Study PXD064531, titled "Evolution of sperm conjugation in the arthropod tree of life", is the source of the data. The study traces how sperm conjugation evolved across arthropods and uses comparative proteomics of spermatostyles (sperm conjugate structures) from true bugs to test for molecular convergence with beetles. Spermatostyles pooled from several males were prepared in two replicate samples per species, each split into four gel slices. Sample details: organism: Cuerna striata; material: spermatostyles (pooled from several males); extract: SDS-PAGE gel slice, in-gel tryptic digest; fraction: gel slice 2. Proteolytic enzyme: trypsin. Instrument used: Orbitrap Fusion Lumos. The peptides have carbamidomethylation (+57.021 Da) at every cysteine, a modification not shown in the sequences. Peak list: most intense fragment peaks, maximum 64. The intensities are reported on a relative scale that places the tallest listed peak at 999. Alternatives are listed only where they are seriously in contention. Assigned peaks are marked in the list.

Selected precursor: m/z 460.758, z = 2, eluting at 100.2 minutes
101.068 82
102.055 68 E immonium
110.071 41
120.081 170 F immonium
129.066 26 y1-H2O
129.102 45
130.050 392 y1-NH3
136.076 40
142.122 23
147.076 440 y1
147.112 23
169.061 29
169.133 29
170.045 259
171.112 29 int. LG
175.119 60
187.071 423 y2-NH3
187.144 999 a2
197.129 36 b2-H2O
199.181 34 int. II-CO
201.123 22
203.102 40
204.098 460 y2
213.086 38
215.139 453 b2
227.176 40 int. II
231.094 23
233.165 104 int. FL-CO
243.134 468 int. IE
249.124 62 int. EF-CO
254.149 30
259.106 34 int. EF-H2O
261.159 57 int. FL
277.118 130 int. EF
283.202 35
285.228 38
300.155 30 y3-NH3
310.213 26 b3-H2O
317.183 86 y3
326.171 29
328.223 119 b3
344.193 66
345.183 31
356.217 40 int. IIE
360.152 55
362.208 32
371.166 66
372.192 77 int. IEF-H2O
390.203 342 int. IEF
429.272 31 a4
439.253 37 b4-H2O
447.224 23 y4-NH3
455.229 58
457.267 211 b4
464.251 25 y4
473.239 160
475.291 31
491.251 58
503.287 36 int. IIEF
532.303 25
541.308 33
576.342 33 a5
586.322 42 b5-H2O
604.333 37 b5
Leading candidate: TIIEFLGQ
Assignment confidence: weak, 50%
Alternatives: TLIEFLGQ - weak, 50%
The I/L forms fit the peaks equally well.